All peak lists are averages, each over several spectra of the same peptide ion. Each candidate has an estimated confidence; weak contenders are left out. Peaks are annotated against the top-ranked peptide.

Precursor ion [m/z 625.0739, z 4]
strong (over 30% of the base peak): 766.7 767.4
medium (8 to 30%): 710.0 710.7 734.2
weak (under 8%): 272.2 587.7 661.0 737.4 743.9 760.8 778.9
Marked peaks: y6 = 737.4, y16^3+ = 661.0, y17^3+ +F = 710.0, y19^3+ +AV = 766.7, b3 +SIA = 272.2
Sequence: SIAVFDDKEKIS[Phospho]PLHLTQFTK - 80%; or something else - 20%

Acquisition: Origin (species): Plasmodium falciparum. Fragmentation mode: CID. Fragment masses are of low resolution, good to about 0.5 m/z.